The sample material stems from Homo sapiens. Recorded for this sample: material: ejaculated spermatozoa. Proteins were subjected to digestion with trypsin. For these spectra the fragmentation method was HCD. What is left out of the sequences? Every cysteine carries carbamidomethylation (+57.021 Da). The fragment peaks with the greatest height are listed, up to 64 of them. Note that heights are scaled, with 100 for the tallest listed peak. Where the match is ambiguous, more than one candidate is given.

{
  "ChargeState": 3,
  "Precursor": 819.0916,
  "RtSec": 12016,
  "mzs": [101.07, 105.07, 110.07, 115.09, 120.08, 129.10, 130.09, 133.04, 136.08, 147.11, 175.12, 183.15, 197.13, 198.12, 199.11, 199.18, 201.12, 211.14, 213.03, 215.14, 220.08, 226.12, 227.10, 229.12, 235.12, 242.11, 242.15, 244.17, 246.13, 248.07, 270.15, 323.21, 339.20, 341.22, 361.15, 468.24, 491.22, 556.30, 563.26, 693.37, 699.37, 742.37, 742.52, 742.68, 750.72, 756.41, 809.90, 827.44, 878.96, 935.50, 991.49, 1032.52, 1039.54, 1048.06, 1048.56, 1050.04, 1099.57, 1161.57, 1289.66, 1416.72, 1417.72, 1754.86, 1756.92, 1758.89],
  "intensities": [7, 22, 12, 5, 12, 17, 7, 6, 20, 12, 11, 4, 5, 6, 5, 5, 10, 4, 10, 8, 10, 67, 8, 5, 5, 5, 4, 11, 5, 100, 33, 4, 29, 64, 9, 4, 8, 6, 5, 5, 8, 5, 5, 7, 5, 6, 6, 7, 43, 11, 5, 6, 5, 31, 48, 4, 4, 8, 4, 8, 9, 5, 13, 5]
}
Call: SCIPQIPEIQKEEFSLSQPPK
Conf.: 99%
Also possible: -
Modified residues: only the fixed ones | Mass error: +2.6 ppm | Matched intensity: 73% | Cleavages seen: 11 of 20 | Taxon: Homo sapiens | Precursor neutral mass: 2454.253 Da | Residues the ladder does not order: S1-C2, P4-Q5, P7-I9, E12-L16, S17-Q18
Assignments: 147.11 y1; 244.17 y2; 341.22 y3; 556.30 y5; 1161.57 y10; 1289.66 y11; 1417.72 y12; 1756.92 y15; 878.96 y15^2+; 935.50 y16^2+; 1048.06 y18^2+; 248.07 b2; 361.15 b3; 129.10 y1-H2O; 130.09 y1-NH3; 323.21 y3-H2O; 270.15 y5-NH3^2+; 1039.54 y18-NH3^2+; 220.08 a2; 183.15 int. IP-CO; 198.12 int. PQ-CO; 199.11 int. PE-CO; 201.12 int. SL; 211.14 int. IP; 226.12 int. PQ; 227.10 int. PE; 242.15 int. QI; 339.20 int. IPQ; 468.24 int. QIPE; 101.07 immonium Q; 120.08 immonium F; 133.04 immonium C(cam); 1048.56 y18^2+ isotope